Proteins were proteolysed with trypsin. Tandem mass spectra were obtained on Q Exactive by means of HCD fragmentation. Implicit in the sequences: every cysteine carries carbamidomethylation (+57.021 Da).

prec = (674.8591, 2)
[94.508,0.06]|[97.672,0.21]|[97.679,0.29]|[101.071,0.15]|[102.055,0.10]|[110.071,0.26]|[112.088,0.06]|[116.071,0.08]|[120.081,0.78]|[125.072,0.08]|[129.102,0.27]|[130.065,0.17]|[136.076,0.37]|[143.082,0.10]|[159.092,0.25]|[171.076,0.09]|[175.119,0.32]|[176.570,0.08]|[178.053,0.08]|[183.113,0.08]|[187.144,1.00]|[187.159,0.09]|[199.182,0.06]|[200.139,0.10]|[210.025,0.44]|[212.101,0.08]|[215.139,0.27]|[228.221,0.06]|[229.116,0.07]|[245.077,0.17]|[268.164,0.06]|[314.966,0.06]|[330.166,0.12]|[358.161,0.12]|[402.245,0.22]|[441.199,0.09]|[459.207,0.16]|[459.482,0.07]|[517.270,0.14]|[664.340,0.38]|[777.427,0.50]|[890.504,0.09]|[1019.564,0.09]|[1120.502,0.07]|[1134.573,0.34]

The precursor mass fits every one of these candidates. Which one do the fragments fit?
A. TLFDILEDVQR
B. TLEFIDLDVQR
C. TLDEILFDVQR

Candidate C, TLDEILFDVQR. Ion matches (b and y): 5 for A, 5 for B and 11 for C.

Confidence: 0.99
Assigned peaks: 175.119 (y1), 402.245 (y3), 517.270 (y4), 664.340 (y5), 777.427 (y6), 890.504 (y7), 1019.564 (y8), 1134.573 (y9), 215.139 (b2), 330.166 (b3), 459.207 (b4), 441.199 (b4-18), 187.144 (a2), 229.116 (int. LD), 245.077 (int. DE), 358.161 (int. LDE), 101.071 (immonium Q), 102.055 (immonium E), 120.081 (immonium F)